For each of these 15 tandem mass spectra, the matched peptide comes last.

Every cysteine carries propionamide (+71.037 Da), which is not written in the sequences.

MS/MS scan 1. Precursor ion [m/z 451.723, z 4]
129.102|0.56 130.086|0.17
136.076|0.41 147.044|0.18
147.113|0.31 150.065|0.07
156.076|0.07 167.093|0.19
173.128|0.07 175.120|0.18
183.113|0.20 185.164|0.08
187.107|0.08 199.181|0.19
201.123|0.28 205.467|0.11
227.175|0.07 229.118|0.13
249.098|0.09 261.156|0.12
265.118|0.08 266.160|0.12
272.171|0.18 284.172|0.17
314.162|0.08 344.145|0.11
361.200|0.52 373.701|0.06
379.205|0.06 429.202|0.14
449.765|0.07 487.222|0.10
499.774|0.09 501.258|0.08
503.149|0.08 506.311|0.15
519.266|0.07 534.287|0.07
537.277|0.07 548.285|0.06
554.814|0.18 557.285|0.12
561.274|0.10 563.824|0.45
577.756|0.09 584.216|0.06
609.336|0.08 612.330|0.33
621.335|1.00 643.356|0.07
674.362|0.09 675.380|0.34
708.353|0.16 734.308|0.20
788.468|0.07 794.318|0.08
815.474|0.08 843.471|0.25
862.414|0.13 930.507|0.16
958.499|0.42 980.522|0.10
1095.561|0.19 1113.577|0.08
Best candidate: QHLASIYEKEEDWR - 0.99
Elemental formula: C80H118N22O26 | Intensity explained: 18% | Residues the ladder does not order: Q1-L3, A4-S5, Y7-E8, E10-D12
Identified fragments:
  361.200 y2
  136.076 immonium Y
  734.308 y5
  175.120 y1
  862.414 y6
  487.222 y7-H2O++
  249.098 b2-NH3
  577.756 y8++
  519.266 b5-H2O
  537.277 b5
  379.205 b3

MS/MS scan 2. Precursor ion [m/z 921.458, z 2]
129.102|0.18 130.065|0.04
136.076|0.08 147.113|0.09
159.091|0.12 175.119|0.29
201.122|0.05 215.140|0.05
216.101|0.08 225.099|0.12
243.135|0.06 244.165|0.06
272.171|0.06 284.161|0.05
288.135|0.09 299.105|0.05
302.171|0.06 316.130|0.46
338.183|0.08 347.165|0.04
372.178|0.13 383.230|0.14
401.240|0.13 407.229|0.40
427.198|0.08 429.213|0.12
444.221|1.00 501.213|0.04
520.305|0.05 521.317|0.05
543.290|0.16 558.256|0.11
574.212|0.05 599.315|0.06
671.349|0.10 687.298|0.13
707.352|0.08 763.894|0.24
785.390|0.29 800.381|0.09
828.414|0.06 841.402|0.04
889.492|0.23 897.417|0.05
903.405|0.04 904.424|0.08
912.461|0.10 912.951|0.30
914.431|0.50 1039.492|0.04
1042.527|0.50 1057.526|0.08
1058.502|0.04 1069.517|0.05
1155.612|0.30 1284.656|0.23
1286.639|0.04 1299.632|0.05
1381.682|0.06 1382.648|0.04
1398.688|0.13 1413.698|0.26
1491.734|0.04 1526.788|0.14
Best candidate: WEIEELKENQVPGDR - 0.99
Elemental formula: C80H124N22O28 | Intensity explained: 66% | Residues the ladder does not order: G13-D14
Identified fragments:
  444.221 y4
  1042.527 y9
  914.431 y8
  316.130 b2
  1155.612 y10
  175.119 y1
  785.390 y7
  1413.698 y12
  763.894 y13++
  1284.656 y11
  543.290 y5
  1526.788 y13
  1398.688 b11
  687.298 b5
  372.178 int(EIE)
  159.091 immonium W
  429.213 b3
  558.256 b4
  671.349 y6
  800.381 b6
  288.135 a2
  707.352 y12++
  1057.526 b8
  427.198 y4-NH3
  828.414 y14++
  243.135 int(EI)
  215.140 int(EI-CO)
  1299.632 b10
  347.165 y3

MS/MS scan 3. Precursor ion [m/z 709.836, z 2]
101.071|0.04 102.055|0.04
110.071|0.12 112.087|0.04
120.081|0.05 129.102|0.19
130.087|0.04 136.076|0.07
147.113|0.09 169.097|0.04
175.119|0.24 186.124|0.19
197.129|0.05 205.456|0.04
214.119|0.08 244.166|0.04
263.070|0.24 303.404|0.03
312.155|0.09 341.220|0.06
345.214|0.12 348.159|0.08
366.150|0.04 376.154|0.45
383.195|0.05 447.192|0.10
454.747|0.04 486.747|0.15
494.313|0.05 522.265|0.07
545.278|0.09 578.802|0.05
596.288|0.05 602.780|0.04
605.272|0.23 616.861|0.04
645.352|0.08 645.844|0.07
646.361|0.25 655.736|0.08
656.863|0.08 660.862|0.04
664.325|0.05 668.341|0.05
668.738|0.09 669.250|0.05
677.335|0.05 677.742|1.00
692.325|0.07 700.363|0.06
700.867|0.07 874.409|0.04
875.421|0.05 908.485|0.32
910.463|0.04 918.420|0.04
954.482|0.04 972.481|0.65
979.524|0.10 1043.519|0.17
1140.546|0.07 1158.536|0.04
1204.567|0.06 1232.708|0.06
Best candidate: M[Oxidation]DLAPSKDM[Oxidation]GPPK - 0.99
Elemental formula: C59H99N15O21S2 | Intensity explained: 44% | Residues the ladder does not order: M1-D2, S6-D8, M9-G10
Identified fragments:
  972.481 y9
  376.154 b3
  908.485 y9-CH4SO
  263.070 b2
  129.102 y1-H2O
  1043.519 y10
  486.747 y9++
  979.524 y10-CH4SO
  447.192 b4
  147.113 y1
  545.278 y5
  312.155 b3-CH4SO
  348.159 a3
  522.265 y10++
  341.220 y3
  578.802 y11++
  875.421 y8
  383.195 b4-CH4SO
  244.166 y2
  874.409 b8
  954.482 y9-H2O
  454.747 y9-CH4SO++
  130.087 y1-NH3

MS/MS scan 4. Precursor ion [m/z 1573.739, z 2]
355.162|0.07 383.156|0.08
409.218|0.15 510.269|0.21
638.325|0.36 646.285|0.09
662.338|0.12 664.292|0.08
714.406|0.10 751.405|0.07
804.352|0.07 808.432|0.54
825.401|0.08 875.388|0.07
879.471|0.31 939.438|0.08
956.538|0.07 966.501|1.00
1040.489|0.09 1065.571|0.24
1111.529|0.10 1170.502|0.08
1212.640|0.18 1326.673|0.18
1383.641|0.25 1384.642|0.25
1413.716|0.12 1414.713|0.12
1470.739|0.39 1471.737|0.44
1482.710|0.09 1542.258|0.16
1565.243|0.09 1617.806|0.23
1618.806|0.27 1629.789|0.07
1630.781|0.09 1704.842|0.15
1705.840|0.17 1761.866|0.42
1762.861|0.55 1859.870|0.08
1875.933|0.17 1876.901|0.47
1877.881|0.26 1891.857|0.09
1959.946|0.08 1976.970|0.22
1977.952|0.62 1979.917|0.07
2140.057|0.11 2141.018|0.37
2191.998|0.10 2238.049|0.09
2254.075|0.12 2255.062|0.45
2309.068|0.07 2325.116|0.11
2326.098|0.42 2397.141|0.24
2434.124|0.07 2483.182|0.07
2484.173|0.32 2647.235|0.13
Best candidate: LTKEEILENWNM[Oxidation]FVGSQATNYGEDLTK - 0.90
Elemental formula: C138H212N34O48S | Intensity explained: 11% | Residues the ladder does not order: L1-I6, L7-E8, N9-M12, G15-Q17, G22-K27
Identified fragments:
  1384.642 b24-H2O++
  1383.641 y13
  662.338 y6
  1111.529 y10
  714.406 b6
  1040.489 y9
  1630.781 y15 isotope
  1482.710 y14
  1565.243 p-NH3++
  825.401 y7
  939.438 y8
  956.538 b8
  1629.789 y15

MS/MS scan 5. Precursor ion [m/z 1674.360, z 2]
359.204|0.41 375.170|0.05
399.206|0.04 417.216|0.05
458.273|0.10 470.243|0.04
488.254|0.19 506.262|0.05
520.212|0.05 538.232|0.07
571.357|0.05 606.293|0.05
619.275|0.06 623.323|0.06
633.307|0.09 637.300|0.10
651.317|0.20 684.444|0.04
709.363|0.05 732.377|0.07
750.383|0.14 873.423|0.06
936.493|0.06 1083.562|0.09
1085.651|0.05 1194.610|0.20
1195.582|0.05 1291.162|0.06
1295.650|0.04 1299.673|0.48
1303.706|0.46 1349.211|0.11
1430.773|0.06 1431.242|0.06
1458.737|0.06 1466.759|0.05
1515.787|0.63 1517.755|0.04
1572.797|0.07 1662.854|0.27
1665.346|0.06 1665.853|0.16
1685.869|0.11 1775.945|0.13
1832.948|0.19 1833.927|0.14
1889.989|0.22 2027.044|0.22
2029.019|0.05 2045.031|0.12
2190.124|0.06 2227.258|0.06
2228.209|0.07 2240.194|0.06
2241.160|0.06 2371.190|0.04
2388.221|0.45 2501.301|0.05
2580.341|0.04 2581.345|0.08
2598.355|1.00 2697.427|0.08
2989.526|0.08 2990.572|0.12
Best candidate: MITAAYVPLPTYHNLFPDSMTATQLLVPSR - 0.99
Elemental formula: C153H239N37O43S2 | Intensity explained: 83% | Residues the ladder does not order: M1-A4, P10-T11, P17-D18, S19-M20, T21-Q24, P28-R30
Identified fragments:
  2598.355 y23
  1515.787 y14
  1299.673 y23++
  1303.706 y12
  2388.221 y21
  359.204 y3
  1662.854 y15
  1889.989 y17
  2027.044 y18
  651.317 b6
  1194.610 y21++
  1832.948 b16
  488.254 b5
  1665.853 p-NH3++
  750.383 b7
  1775.945 y16
  2045.031 b18
  1685.869 b15
  1349.211 y24++
  458.273 y4
  633.307 b6-H2O
  2581.345 y23-NH3
  2989.526 b27
  2697.427 y24
  732.377 b7-H2O
  1572.797 b14
  2190.124 y19
  936.493 y17-H2O++
  623.323 a6
  1291.162 y23-NH3++
  1665.346 p-H2O++
  1458.737 b13
  2501.301 y22
  571.357 y5
  1085.651 y10
  417.216 b4
  399.206 b4-H2O
  470.243 b5-H2O
  2580.341 y23-H2O
  684.444 y6
  2371.190 y21-NH3

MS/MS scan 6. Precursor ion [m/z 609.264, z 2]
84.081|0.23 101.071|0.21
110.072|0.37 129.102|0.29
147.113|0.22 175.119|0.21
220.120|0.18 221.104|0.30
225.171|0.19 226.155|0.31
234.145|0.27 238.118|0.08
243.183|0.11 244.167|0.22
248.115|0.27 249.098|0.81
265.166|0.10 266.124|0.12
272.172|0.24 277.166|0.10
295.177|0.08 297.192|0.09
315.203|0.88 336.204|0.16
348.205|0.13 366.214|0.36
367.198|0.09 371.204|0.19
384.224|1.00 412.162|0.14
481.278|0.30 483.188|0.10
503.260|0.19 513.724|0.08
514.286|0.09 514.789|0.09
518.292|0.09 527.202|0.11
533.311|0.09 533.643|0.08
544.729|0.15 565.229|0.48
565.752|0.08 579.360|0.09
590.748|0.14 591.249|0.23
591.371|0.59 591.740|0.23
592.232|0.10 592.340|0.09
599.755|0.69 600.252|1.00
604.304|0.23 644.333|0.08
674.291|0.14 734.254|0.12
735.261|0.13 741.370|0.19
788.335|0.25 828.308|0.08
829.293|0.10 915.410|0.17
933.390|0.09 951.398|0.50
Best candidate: SSQCHTGSSPR - 0.90
Elemental formula: C46H76N18O19S | Intensity explained: 13% | Residues the ladder does not order: S2-Q3, G7-S9
Identified fragments:
  110.072 immonium H
  272.172 y2
  604.304 y6
  175.119 y1
  101.071 immonium Q
  503.260 y5
  741.370 y7
  915.410 y8
  565.752 y10++
  513.724 y9-NH3++
Looks chimeric with: QHYNCEHSK [z=2] - y1 147.113, y2 234.145, b2 266.124, y3 371.204, y5 674.291, y6 788.335, y7 951.398

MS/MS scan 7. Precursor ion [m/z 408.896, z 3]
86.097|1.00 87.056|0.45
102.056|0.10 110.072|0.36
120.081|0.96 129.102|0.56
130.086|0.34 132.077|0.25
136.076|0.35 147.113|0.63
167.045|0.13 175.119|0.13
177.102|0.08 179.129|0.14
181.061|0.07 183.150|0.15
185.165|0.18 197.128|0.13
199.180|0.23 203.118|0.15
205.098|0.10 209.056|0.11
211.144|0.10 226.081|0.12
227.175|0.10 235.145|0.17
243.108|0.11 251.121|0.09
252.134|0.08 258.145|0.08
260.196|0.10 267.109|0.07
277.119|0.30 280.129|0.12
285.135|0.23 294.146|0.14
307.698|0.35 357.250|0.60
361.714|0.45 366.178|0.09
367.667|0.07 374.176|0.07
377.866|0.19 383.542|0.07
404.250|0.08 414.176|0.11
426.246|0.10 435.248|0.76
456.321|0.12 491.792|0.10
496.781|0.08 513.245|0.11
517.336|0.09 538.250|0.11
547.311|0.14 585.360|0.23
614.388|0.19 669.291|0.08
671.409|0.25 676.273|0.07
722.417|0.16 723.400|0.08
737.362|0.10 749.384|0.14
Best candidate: NQIFHEVPLK - 0.99
Elemental formula: C57H89N15O15 | Intensity explained: 64% | Residues the ladder does not order: N1-Q2
Identified fragments:
  86.097 immonium L/I
  120.081 immonium F
  435.248 y7++
  147.113 y1
  357.250 y3
  129.102 y1-H2O
  361.714 y6++
  87.056 a1
  110.072 immonium H
  130.086 y1-NH3
  585.360 y5
  285.135 int(FH)
  722.417 y6
  183.150 int(PL-CO)
  179.129 y3++
  547.311 y9-NH3++
  197.128 int(VP)
  226.081 b2-NH3
  456.321 y4
  243.108 b2
  414.176 int(FHE)
  513.245 int(FHEV)
  426.246 y7-H2O++
  491.792 y8++
  102.056 immonium E
  260.196 y2
  211.144 int(PL)
  366.178 int(HEV)
  267.109 int(HE)

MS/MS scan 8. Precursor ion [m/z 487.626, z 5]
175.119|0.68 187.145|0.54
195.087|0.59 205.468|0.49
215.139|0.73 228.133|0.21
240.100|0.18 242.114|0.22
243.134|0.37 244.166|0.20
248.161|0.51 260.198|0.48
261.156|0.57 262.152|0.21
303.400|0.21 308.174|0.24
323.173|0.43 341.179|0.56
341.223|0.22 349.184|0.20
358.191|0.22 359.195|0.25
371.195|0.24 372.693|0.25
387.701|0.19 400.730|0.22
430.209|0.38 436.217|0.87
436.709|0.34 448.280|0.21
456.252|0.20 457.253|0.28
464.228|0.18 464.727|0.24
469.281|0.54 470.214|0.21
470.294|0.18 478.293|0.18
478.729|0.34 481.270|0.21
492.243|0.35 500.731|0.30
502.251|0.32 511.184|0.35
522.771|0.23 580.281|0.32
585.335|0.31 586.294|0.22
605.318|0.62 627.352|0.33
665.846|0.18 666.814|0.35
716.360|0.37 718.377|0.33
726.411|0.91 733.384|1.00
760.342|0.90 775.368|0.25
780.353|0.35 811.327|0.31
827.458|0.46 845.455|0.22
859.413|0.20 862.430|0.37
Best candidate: GHVAHLEDDEGDDDESKHSTLK - 0.99
Elemental formula: C99H152N30O42 | Intensity explained: 17% | Residues the ladder does not order: G1-H2, V3-H5, D9-D12, D14-E15, S16-K17, S19-T20, L21-K22
Identified fragments:
  195.087 b2
  260.198 y2
  430.209 b8++
  580.281 y10++
  502.251 b5
  585.335 y5
  372.693 b7++
  308.174 b6++
  522.771 y9++
  400.730 y7++
  448.280 y4
  456.252 y8-H2O++
  859.413 b8

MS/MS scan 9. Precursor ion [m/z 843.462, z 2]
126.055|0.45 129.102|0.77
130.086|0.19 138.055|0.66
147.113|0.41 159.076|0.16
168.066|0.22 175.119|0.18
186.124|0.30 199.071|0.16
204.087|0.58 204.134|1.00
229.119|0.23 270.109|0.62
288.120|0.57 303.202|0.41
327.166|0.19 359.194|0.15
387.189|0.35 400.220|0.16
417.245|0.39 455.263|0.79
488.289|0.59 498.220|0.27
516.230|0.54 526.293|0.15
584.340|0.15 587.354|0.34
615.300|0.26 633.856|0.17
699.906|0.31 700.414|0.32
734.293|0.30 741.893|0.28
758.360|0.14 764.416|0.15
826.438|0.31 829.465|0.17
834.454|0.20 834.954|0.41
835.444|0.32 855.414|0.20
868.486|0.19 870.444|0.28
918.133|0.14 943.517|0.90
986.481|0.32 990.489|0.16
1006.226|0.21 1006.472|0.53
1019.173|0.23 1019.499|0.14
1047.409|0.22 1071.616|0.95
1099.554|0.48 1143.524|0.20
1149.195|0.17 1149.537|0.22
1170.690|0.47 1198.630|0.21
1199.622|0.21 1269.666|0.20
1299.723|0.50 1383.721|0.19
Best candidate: ASEVEVKNEIVANVGK - 0.99
Elemental formula: C72H124N20O26 | Intensity explained: 64% | Residues the ladder does not order: A1-S2
Identified fragments:
  204.134 y2
  1071.616 y10
  943.517 y9
  129.102 y1-H2O
  270.109 b3-H2O
  488.289 y5
  288.120 b3
  516.230 b5
  1299.723 y12
  1099.554 b10
  1170.690 y11
  303.202 y3
  834.954 p-NH3++
  147.113 y1
  417.245 y4
  387.189 b4
  587.354 y6
  700.414 y13++ isotope
  986.481 b9
  699.906 y13++
  186.124 y2-H2O
  741.893 b14++
  498.220 b5-H2O
  615.300 b6
  229.119 int(EV)
  1198.630 b11
  834.454 p-H2O++
  1269.666 b12
  130.086 y1-NH3
  1383.721 b13
  829.465 y8
  159.076 b2
  400.220 y4-NH3
  359.194 a4
  764.416 y14++

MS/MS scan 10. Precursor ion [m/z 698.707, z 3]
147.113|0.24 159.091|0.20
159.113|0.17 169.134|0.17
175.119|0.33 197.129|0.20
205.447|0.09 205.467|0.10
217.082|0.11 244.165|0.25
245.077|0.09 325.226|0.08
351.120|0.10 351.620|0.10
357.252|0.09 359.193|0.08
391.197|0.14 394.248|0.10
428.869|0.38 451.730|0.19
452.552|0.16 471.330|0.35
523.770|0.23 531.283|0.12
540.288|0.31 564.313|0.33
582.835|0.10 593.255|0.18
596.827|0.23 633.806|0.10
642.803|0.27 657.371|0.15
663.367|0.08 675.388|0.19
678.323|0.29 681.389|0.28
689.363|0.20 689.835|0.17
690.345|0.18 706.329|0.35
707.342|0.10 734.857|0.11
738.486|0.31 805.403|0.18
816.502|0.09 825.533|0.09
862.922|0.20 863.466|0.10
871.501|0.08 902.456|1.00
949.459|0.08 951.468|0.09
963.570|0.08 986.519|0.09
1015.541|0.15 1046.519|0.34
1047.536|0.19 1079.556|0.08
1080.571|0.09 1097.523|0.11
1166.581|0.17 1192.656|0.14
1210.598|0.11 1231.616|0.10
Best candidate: KLLHSFHSELPVLSDSER - 0.90
Elemental formula: C93H148N26O29 | Intensity explained: 32% | Residues the ladder does not order: K1-H7, S8-E9, S14-D15, S16-E17
Identified fragments:
  902.456 y8
  706.329 y6
  175.119 y1
  540.288 b9++
  596.827 b10++
  451.730 y8++
  593.255 y5
  805.403 y7
  169.134 b3-H2O++
  1015.541 y9
  1192.656 b10
  391.197 y3
  531.283 b9-H2O++
  1231.616 y11
  1079.556 b9

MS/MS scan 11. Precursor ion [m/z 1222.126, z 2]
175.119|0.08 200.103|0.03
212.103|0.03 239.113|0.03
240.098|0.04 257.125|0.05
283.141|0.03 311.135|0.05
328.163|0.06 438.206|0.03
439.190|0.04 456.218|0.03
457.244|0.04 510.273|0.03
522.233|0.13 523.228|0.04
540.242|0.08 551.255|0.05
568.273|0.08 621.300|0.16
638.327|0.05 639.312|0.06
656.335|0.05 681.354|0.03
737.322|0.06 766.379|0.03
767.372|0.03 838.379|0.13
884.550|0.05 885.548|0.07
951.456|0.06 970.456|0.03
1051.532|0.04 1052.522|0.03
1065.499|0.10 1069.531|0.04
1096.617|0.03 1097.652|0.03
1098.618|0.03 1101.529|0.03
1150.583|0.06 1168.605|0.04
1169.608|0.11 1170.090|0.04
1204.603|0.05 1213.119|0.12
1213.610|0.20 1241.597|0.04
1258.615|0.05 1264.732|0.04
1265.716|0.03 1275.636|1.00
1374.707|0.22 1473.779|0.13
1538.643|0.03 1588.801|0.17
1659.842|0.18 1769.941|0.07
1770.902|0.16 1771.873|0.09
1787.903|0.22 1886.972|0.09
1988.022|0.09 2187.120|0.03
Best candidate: QQAQTVQADVVPINITGENFDR - 0.99
Elemental formula: C104H167N31O37 | Intensity explained: 73% | Residues the ladder does not order: P12-I13, G17-E18, N19-D21
Identified fragments:
  1275.636 y11
  1787.903 y16
  1374.707 y12
  1213.610 p-NH3++
  1659.842 y15
  1588.801 y14
  838.379 y7
  1473.779 y13
  1213.119 p-H2O++
  1065.499 y9
  1886.972 y17
  1988.022 y18
  175.119 y1
  540.242 b5-NH3
  639.312 b6-NH3
  328.163 b3
  951.456 y8
  1150.583 b11-H2O
  737.322 y6
  257.125 b2
  551.255 y4
  638.327 y11++
  1258.615 y11-NH3
  311.135 b3-NH3
  656.335 b6
  240.098 b2-NH3
  439.190 b4-NH3
  457.244 int(QTVQ)
  1051.532 b10-H2O
  1069.531 b10
  1168.605 b11
  438.206 b4-H2O
  456.218 b4
  970.456 b9
  239.113 b2-H2O
  2187.120 y20
  767.372 b7-NH3
  200.103 int(QA)
  766.379 b7-H2O

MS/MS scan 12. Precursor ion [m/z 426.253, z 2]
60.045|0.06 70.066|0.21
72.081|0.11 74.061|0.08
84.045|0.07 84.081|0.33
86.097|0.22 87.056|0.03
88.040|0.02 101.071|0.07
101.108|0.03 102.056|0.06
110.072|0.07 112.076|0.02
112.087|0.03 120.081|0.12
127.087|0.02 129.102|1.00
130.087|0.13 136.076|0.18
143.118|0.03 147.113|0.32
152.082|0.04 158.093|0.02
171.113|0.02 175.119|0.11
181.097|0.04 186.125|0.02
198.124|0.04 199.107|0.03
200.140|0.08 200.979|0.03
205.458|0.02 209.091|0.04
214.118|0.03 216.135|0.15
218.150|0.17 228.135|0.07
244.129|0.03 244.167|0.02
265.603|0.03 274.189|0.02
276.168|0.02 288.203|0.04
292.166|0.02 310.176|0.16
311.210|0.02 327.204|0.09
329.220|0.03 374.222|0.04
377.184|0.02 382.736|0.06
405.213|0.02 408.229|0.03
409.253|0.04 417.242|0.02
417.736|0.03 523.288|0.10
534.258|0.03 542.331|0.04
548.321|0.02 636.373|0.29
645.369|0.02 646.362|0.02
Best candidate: SKINVYK - 0.99
Elemental formula: C39H66N10O11 | Intensity explained: 65% | Residues the ladder does not order: N4-V5
Identified fragments:
  129.102 y1-H2O
  84.081 immonium K-NH3
  147.113 y1
  636.373 y5
  86.097 immonium L/I
  136.076 immonium Y
  310.176 y2
  216.135 b2
  130.087 y1-NH3
  72.081 immonium V
  523.288 y4
  327.204 int(INV)
  382.736 y6++
  60.045 a1
  198.124 b2-H2O
  374.222 y6-NH3++
  542.331 b5
  199.107 b2-NH3
  329.220 b3
  87.056 immonium N
  417.736 p-NH3++
  101.108 immonium K
  292.166 y2-H2O
  311.210 b3-H2O
  377.184 int(NVY)

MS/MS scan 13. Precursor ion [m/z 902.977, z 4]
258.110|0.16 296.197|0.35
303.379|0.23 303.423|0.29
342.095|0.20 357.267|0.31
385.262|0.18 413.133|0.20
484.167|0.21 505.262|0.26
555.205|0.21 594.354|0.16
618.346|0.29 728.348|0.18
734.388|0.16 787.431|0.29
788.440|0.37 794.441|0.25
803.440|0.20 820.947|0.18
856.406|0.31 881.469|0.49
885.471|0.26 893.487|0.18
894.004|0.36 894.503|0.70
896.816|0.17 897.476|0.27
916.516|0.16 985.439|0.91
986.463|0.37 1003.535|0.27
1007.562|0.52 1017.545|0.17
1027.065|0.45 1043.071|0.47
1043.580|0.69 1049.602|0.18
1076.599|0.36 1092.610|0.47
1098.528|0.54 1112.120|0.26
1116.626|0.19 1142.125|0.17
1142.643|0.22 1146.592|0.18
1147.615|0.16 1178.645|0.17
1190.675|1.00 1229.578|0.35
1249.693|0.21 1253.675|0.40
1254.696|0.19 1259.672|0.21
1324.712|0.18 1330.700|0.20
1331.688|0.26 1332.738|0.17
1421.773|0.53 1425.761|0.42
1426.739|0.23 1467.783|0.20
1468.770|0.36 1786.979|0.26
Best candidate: ILDDEAAQELMPVVAGAVFTLTAHLSQAVLTEQK - 0.99
Elemental formula: C160H262N40O52S | Intensity explained: 53% | Residues the ladder does not order: I1-A7, G16-V18, F19-L21, A28-V29, T31-K34
Identified fragments:
  1190.675 y23++
  985.439 b9
  894.503 y16++ isotope
  1043.580 y20++ isotope
  1098.528 b10
  1007.562 y19++
  1043.071 y20++
  1092.610 y21++
  1425.761 y13
  1253.675 y11
  788.440 y7
  894.004 y16++
  1229.578 b11
  296.197 int(PVV)
  856.406 b8
  618.346 y5
  1003.535 y9
  885.471 y16-NH3++
  1786.979 y16
  505.262 y4
  1467.783 y28-H2O++
  1116.626 y10
  1324.712 y12
  728.348 b7
  1142.125 y22++
  916.516 y8
  258.110 int(QE)

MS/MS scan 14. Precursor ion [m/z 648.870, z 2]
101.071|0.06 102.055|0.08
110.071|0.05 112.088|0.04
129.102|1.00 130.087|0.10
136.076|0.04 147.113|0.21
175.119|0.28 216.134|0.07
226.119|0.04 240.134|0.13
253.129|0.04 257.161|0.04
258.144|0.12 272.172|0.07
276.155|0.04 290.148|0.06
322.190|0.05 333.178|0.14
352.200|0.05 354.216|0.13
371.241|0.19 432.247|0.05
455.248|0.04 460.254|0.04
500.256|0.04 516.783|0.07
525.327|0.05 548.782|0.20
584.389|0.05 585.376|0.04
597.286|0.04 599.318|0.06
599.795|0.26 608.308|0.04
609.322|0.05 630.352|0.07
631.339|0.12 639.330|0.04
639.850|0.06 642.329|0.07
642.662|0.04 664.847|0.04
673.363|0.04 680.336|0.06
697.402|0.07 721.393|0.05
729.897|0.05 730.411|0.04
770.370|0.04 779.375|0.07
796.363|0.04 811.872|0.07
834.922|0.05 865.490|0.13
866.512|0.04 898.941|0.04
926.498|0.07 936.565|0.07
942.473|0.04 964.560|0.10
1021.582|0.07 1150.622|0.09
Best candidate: LTRPAASPAVGEK - 0.99
Elemental formula: C56H97N17O18 | Intensity explained: 50% | Residues the ladder does not order: L1-R3, P4-S7, P8-A9
Identified fragments:
  129.102 y1-H2O
  147.113 y1
  371.241 b3
  333.178 y3
  354.216 b3-NH3
  865.490 b9
  240.134 int(PAA)
  258.144 y2-H2O
  130.087 y1-NH3
  964.560 b10
  1150.622 b12
  102.055 immonium E
  926.498 y10
  936.565 a10
  1021.582 b11
  697.402 b7
  432.247 y4
  276.155 y2
  112.088 immonium R-NH3

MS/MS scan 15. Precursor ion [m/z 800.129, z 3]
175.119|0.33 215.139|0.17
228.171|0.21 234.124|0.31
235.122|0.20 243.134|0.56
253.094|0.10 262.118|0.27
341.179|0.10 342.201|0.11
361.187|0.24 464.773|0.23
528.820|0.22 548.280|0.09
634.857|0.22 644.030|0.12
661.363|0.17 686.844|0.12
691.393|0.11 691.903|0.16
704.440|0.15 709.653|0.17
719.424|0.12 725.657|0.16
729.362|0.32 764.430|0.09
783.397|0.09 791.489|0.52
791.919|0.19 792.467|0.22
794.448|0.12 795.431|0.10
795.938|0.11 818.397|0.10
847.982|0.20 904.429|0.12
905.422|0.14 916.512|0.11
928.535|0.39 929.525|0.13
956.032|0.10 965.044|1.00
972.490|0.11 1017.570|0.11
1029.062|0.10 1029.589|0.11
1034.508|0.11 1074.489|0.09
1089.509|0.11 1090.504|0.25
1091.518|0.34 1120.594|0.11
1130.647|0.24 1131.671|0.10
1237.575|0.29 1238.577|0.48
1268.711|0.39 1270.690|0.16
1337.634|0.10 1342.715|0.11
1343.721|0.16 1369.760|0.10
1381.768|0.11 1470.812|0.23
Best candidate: LEVKPHALELPDKHSLAFVVR - 0.99
Elemental formula: C111H180N30O29 | Intensity explained: 53% | Residues the ladder does not order: L1-E2, A7-E9, P11-D12, L16-V20
Identified fragments:
  965.044 y17++
  243.134 b2
  791.489 y7
  1268.711 y11
  928.535 y8
  175.119 y1
  1130.647 b10
  1470.812 b13
  464.773 y8++
  634.857 y11++
  528.820 y9++
  228.171 int(VK)
  847.982 y15++
  661.363 int(PHALEL)
  215.139 a2
  1343.721 b12 isotope
  704.440 y6
  794.448 p-NH3+++
  795.938 b14-NH3++
  342.201 b3
  916.512 y16++
  691.393 y12++
  1017.570 b9
  1342.715 b12
  1381.768 y12
  795.431 b14-H2O++
  956.032 y17-H2O++
  341.179 int(PDK)
  548.280 int(PHALE)

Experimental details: Source organism: Homo sapiens. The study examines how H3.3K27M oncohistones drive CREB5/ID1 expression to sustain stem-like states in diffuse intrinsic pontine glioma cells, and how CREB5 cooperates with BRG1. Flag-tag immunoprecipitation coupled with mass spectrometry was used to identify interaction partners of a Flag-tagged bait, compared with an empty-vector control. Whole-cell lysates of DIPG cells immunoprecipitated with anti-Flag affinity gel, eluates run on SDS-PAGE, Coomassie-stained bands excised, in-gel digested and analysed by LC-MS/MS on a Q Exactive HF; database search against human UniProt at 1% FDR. Sample conditions: material: anti-Flag immunoprecipitate from whole-cell lysate; extract: Flag affinity pull-down, SDS-PAGE gel bands. Proteins were subjected to digestion with trypsin. Which instrument and fragmentation? Q Exactive HF and HCD.